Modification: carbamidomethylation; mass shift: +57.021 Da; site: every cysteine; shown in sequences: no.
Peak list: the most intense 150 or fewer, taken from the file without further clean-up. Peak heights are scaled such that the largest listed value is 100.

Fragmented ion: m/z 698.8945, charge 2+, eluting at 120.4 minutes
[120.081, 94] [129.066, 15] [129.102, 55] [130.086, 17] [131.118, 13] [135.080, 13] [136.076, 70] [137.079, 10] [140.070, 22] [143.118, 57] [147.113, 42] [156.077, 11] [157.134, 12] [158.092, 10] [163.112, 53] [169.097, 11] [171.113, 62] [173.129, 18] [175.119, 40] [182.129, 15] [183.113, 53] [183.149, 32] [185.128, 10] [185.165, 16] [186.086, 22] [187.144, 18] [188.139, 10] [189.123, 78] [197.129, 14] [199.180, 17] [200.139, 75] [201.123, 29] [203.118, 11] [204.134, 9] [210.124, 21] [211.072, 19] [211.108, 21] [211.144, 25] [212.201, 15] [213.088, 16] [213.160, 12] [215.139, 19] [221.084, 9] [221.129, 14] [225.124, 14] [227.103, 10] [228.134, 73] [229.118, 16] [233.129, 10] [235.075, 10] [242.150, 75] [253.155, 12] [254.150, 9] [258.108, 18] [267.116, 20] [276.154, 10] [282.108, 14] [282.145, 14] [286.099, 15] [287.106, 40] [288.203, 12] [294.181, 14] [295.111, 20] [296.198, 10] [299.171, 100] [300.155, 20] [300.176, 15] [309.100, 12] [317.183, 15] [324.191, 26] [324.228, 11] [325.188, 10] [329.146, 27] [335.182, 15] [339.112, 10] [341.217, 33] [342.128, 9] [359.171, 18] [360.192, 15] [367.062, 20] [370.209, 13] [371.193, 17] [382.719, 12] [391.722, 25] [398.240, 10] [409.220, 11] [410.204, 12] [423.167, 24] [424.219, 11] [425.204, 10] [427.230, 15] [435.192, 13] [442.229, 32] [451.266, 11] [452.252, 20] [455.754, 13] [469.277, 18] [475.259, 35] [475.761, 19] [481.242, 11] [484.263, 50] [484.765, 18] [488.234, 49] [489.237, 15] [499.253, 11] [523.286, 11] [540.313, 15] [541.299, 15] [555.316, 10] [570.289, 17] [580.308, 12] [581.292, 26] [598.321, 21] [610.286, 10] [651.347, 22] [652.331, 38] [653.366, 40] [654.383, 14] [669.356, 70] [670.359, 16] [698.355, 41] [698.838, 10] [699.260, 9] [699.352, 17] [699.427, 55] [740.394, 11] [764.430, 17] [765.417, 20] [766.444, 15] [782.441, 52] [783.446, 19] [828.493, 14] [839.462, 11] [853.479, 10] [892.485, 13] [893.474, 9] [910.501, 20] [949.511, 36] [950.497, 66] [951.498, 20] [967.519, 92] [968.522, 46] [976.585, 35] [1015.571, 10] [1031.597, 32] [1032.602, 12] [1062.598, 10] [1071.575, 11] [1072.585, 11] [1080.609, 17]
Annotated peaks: y2-H2O (171.11) | y2 (189.12) | a2 (200.14) | b2-H2O (210.12) | b2-NH3 (211.11) | b2 (228.13) | y3-H2O (299.17) | y3-NH3 (300.16) | y3-H2O iso1 (300.18) | y3 (317.18) | b3-NH3 (324.19) | QEA internal (329.15) | b3 (341.22) | ALQG internal (370.21) | LQE internal (371.19) | GLQV internal (398.24) | QGLQ internal (427.23) | LQEA internal (442.23) | b4-H2O (451.27) | b4-NH3 (452.25) | b4 (469.28) | b5-H2O (580.31) | b5-NH3 (581.29) | b5 (598.32) | b6-H2O (651.35) | b6-NH3 (652.33) | b6 (669.36) | b6 iso1 (670.36) | b7-H2O (764.43) | b7-NH3 (765.42) | b7 (782.44) | b7 iso1 (783.45) | b8-H2O (892.49) | b8-NH3 (893.47) | b8 (910.50) | b9-H2O (949.51) | b9-NH3 (950.50) | b9-NH3 iso1 (951.50) | b9 (967.52) | b9 iso1 (968.52) | b10-H2O (1062.60) | b10 (1080.61)
Candidates, best first: {"QVLQEALQGLQVA": "near certain"}
Chemical formula: C61H105N17O20
Backbone bonds with an ion: 10 of 12
Protein: Tyrosine-protein kinase Fes/Fps (FES, P07332)
Location: 358-370
Species: Homo sapiens
Precursor neutral mass: 1395.774 Da
Order taken from the database: Q1-V2, V12-A13

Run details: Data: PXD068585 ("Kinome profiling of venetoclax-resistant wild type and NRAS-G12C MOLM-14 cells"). The sample under study is from Homo sapiens. The study asks how acute myeloid leukemia cells become resistant to venetoclax and gilteritinib, with RAS pathway stimulation as the suspected cause. Kinome profiling by multiplexed kinase inhibitor bead enrichment compared MOLM-14 cells with wild type or G12C-mutant NRAS, either treatment-naive or venetoclax resistant. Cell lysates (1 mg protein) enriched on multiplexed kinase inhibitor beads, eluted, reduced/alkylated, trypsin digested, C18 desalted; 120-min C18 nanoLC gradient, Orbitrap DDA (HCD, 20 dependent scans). Sample details: strain: MOLM-14; material: cells; genotype: NRAS G12C; extract: multiplexed kinase inhibitor bead enrichment. Peptides were generated by digestion with trypsin. Measured on Q Exactive HF (HCD).